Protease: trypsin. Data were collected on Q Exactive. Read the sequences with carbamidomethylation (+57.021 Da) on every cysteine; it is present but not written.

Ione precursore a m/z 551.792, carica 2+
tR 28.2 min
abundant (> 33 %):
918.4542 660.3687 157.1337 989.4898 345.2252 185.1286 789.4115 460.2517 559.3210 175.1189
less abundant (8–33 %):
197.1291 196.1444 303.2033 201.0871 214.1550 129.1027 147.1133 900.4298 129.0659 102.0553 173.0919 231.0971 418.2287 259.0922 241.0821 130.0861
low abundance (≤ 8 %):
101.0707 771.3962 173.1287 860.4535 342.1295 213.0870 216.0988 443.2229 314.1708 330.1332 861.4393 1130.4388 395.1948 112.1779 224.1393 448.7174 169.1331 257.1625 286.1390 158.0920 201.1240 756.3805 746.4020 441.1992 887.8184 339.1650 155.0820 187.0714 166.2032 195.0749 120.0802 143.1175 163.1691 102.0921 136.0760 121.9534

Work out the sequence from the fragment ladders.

Precursor (2+) at m/z 551.792: neutral mass 1101.569 Da.

y ions read from the C-terminal end; the starting point is water plus a proton (19.018):
y1 175.1189: +156.1011 = R
y3 345.2252: +170.1063 = a mass that would fit A + V, or G + L/I
y4 460.2517: +115.0265 = D
y5 559.3210: +99.0693 = V
y6 660.3687: +101.0477 = T
y7 789.4115: +129.0428 = E
y8 918.4542: +129.0427 = E
y9 989.4898: +71.0356 = A
Whole peptide (MH+) minus the last y ion: 113.09 = L/I

In the b series, reading runs from the N-terminus and begins at a proton (1.007):
b2 185.1286: +184.1213 = a mass that would fit A + L/I
b3 314.1708: +129.0422 = E

Reading, N- to C-terminus: LAEETVD[170.1063]R (unresolved stretches are given as masses). Read L as L or I.

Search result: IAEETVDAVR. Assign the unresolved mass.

- AV: calculated 170.106, observed 170.1063
Its calculated mass is 1101.567 Da, and the precursor gives 1101.569.

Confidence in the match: 99%
Matched peaks: [(918.4542, "y8"), (660.3687, "y6"), (157.1337, "a2"), (989.4898, "y9"), (345.2252, "y3"), (185.1286, "b2"), (789.4115, "y7"), (460.2517, "y4"), (559.3210, "y5"), (175.1189, "y1"), (201.0871, "internal-AE"), (102.0553, "E immonium"), (173.0919, "internal-AE-CO"), (231.0971, "internal-ET"), (259.0922, "internal-EE"), (241.0821, "internal-EE-H2O"), (771.3962, "y7-H2O"), (173.1287, "internal-TV-CO"), (213.0870, "internal-ET-H2O"), (443.2229, "y4-NH3"), (314.1708, "b3"), (257.1625, "y2-NH3"), (286.1390, "internal-VDA"), (158.0920, "y1-NH3"), (201.1240, "internal-TV"), (187.0714, "internal-DA")]